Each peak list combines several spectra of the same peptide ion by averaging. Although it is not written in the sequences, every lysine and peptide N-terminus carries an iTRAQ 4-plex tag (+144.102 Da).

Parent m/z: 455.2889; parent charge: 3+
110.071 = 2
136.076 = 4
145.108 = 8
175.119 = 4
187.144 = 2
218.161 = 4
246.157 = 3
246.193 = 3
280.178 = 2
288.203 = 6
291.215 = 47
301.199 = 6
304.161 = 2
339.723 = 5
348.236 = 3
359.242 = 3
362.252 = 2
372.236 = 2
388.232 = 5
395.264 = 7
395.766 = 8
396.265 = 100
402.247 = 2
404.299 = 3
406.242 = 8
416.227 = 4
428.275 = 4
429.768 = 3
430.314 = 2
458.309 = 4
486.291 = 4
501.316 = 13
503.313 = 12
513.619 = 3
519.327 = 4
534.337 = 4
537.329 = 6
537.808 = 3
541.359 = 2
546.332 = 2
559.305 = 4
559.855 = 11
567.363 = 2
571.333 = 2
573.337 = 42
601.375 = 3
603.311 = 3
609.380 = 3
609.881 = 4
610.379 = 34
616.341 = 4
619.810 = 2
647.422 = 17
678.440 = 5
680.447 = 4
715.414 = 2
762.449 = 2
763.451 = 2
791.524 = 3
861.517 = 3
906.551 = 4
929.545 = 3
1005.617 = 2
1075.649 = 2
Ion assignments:
m/z 396.265: y4++
m/z 291.215: y1
m/z 573.337: b4
m/z 501.316: int. DIK
m/z 503.313: y6++
m/z 559.855: y7++
m/z 406.242: y2
m/z 145.108: whole tag
m/z 537.329: b7++
m/z 388.232: y2-H2O
m/z 339.723: y3++
m/z 678.440: y3
m/z 616.341: int. DIKD
m/z 218.161: a1
m/z 458.309: b3
m/z 906.551: y5
m/z 246.157: b1
m/z 359.242: b2
m/z 791.524: y4
m/z 430.314: a3
m/z 1005.617: y6
Possible identities: {"TIVDIKDK": "very strong, 99%"}
Modifications: only the fixed ones
Chemical formula: C53[13C]9H110N13[15N]3O17
Bond coverage: 7 of 7
Protein: Multidrug resistance protein 1 (PF3D7_0523000, Q7K6A5)
Residues: 1353-1360
Protein's organism: Plasmodium falciparum

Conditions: Species of origin: Plasmodium falciparum. These are HCD spectra.